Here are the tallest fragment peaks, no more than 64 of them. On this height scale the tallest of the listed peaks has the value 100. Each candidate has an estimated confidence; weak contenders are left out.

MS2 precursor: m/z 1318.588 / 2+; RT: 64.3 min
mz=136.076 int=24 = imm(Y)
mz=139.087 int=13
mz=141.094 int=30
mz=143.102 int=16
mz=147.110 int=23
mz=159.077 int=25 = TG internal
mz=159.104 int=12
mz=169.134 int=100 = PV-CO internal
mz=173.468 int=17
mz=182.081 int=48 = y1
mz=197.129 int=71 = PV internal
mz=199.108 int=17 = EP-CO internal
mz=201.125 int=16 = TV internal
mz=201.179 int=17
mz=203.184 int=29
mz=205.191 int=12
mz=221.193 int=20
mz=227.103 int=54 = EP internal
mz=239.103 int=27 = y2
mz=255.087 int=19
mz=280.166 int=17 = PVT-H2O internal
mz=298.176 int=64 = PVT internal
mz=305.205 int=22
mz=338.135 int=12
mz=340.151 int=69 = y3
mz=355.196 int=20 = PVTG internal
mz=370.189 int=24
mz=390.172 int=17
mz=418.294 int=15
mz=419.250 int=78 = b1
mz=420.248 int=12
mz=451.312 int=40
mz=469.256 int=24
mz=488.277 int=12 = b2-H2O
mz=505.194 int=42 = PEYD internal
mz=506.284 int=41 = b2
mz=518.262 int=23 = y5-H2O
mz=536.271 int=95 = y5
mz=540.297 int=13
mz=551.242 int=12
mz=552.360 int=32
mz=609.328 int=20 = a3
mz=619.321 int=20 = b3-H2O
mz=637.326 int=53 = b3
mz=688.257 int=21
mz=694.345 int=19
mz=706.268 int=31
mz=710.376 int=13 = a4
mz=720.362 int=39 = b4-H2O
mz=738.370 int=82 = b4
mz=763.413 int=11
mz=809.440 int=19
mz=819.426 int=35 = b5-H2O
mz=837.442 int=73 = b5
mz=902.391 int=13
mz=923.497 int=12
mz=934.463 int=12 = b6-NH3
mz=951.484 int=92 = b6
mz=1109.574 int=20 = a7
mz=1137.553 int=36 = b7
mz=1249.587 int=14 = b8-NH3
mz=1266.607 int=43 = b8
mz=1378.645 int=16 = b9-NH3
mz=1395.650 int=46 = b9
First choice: [iTRAQ8plex]-NSMTVNWEEPEYDGGSPVTGY
Confidence in the match: 99%
PTMs: an iTRAQ 8-plex tag on the N-terminus | Formula: C108[13C]7H166N27[15N]O41S | Calculated monoisotopic mass: 2635.1691 Da | Backbone bonds with an ion: 13 of 20 | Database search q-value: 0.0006 | Observed mass: 2635.161 Da | Cleavage: one end was not made by the enzyme | Order not fixed by the main ion series: P10-S16, P17-V18

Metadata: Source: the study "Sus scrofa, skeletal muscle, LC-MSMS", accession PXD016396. The origin of the sample is Sus scrofa domesticus. Conditions of this sample: run type: fraction series; strain: Duroc x Landrace x Large White crossbred; material: longissimus dorsi skeletal muscle; multiplexed diets: control (1.31% lysine), lysine deficiency (0.83% lysine), lysine rescue, pooled reference; fraction: 8. Proteolysis: trypsin. The fragmentation method was HCD, and the measurements were made on Orbitrap Fusion.